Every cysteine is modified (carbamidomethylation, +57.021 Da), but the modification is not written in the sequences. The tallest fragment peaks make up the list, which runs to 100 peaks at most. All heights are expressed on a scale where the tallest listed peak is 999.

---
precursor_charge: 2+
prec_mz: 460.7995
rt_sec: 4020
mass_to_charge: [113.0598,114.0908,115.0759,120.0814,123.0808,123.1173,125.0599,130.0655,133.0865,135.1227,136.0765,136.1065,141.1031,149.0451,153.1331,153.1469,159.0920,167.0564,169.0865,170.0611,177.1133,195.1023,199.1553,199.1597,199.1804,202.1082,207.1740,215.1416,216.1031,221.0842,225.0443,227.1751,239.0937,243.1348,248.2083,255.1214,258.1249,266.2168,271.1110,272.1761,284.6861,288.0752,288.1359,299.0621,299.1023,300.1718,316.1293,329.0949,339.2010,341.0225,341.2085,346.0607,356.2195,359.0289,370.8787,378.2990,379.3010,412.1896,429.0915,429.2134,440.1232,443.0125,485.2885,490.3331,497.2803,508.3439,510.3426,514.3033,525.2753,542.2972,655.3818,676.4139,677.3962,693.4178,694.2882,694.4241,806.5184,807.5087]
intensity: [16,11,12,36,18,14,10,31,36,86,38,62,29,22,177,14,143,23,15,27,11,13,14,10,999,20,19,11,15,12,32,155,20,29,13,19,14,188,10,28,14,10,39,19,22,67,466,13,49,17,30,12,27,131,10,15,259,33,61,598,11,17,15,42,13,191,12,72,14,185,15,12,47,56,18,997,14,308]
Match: IIWELIK(+6) (prob. 75%); LIWEILK(+6) (prob. 20%)
These differ only by I and L, which have the same mass.
Precursor neutral mass: 919.584 Da
Peak labels (top candidate): y1-H2O 135.1227, y1-NH3 136.1065, y1 153.1331, imm W 159.0920, a2 199.1804, b2 227.1751, int. EL 243.1348, y2-H2O 248.2083, y2 266.2168, int. IW-CO 272.1761, int. WE-CO 288.1359, int. IW 300.1718, int. WE 316.1293, y5-NH3(2+) 339.2010, int. ELI 356.2195, y3 379.3010, int. IWE 429.2134, y4-H2O 490.3331, y4 508.3439, a4 514.3033, b4 542.2972, b5 655.3818, y5-H2O 676.4139, y5-NH3 677.3962, y5 694.4241, y6 807.5087

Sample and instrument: organism=Mus musculus. The sample: material: liver; genotype: Acsf3 knockdown (sh-Acsf3); time: 21 hour; extract: anti-malonyl-lysine antibody enrichment; spike-in: heavy SILAC liver reference mix. Digested with trypsin. The instrument in this experiment was Orbitrap Exploris 480; ions were fragmented by HCD.